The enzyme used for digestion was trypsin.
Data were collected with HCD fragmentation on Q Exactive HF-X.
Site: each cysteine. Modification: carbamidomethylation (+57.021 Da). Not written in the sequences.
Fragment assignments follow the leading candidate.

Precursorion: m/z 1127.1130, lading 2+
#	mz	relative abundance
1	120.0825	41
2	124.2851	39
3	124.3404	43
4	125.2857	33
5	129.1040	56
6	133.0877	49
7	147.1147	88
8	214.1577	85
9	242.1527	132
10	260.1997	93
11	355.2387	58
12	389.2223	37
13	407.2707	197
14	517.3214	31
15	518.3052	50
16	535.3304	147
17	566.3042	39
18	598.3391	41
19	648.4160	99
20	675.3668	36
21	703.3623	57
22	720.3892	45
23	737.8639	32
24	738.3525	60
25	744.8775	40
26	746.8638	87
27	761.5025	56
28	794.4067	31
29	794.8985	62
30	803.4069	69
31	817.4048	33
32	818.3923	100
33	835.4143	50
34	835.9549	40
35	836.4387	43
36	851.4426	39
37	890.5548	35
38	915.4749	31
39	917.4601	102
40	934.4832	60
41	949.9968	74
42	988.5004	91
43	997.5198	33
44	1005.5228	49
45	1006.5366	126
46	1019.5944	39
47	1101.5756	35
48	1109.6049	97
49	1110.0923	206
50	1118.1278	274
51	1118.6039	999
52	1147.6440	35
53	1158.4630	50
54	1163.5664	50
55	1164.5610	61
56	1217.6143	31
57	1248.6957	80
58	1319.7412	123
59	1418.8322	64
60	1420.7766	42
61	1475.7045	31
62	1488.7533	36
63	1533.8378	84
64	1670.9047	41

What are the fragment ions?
{"y1 +K": 147.11, "y2 +L": 260.20, "y3 +F": 407.27, "y4 +Q": 535.33, "y5 +L": 648.42, "y6 +L": 761.50, "y7 +E": 890.55, "y8 +E": 1019.59, "y9 +Q": 1147.64, "y10 +T": 1248.70, "y11 +A": 1319.74, "y13 +DV": 1533.84, "y14 +H": 1670.90, "y14^2+": 835.95, "y16^2+ +NN": 950.00, "y17^2+ +I": 1006.54, "b2 +QI": 242.15, "b3 +I": 355.24, "b6 +NNH": 720.39, "b7 +D": 835.41, "b8 +V": 934.48, "b9 +A": 1005.52, "b13^2+": 746.86, "b14^2+ +L": 803.41, "b17^2+ +LQF": 997.52, "y1-18": 129.10, "y4-18": 517.32, "y4-17": 518.31, "b5-17": 566.30, "b6-17": 703.36, "b7-18": 817.40, "b7-17": 818.39, "b8-17": 917.46, "b9-17": 988.50, "b11-17": 1217.61, "b13-17": 1475.70, "b13-18^2+": 737.86, "b13-17^2+": 738.35, "b14-18^2+": 794.41, "b14-17^2+": 794.90, "b15-17^2+": 851.44, "b16-17^2+": 915.47, "a2": 214.16, "prec-17^2+": 1118.60, "internal-LQF": 389.22, "immonium F": 120.08}

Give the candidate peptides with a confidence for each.
QIINNHDVATQEELLQFLK
Probability correct: 0.99

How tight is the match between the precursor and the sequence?
Since the calculated m/z is 1127.0973, the error works out to +13.9 ppm.

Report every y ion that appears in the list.
y1, y2, y3, y4, y5, y6, y7, y8, y9, y10, y11, y13, y14, y16 and y17.